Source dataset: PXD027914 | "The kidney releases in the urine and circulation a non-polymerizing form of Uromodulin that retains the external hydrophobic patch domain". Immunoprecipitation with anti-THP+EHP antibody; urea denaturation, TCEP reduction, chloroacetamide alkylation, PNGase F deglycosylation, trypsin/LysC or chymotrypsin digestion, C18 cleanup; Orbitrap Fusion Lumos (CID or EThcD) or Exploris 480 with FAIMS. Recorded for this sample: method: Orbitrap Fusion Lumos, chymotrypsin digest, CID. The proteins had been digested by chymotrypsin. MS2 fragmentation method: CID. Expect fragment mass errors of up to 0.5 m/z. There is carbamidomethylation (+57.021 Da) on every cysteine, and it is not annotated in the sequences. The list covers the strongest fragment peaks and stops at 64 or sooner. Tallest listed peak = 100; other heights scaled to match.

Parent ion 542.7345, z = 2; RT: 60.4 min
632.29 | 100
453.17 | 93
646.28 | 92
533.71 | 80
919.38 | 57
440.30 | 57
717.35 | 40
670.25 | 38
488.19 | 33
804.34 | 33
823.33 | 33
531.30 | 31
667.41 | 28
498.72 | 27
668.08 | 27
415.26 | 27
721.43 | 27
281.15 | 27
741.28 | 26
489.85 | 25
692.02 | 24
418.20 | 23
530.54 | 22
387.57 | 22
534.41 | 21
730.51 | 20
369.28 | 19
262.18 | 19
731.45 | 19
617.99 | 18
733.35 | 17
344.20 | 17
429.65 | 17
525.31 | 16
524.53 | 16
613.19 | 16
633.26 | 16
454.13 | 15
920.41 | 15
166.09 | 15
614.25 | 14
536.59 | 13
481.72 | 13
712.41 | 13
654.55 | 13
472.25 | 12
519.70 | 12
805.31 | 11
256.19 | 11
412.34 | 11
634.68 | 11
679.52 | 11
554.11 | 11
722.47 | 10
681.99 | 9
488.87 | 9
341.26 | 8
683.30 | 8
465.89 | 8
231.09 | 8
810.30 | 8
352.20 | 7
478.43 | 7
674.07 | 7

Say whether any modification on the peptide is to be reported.
Negative.

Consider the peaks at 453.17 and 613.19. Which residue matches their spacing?
With a residue mass of 160.03, cysteine (C) with carbamidomethylation matches the gap of 160.02.

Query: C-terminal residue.
It is phenylalanine (F).

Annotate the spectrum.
[(166.09, "y1 +F"), (281.15, "y2 +D"), (352.20, "y3 +A"), (453.17, "y4 +T"), (613.19, "y5 +C"), (670.25, "y6 +G"), (741.28, "y7 +A"), (231.09, "b2 +TE"), (344.20, "b3 +L"), (415.26, "b4 +A"), (472.25, "b5 +G"), (632.29, "b6 +C"), (733.35, "b7 +T"), (804.34, "b8 +A"), (919.38, "b9 +D"), (533.71, "p-H2O²⁺"), (454.13, "y4 M+1"), (633.26, "b6 M+1"), (805.31, "b8 M+1"), (920.41, "b9 M+1")]

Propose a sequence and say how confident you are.
TELAGCTADF (very strong)

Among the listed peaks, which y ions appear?
y1, y2, y3, y4, y5, y6 and y7.

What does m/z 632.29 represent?
The peak at m/z 632.29 is b6: the first 6 residues (TELAGC), charge 1+.

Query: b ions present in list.
b2, b3, b4, b5, b6, b7, b8 and b9.

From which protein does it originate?
Vesicular integral-membrane protein VIP36 (LMAN2, Q12907), residues 197 to 206.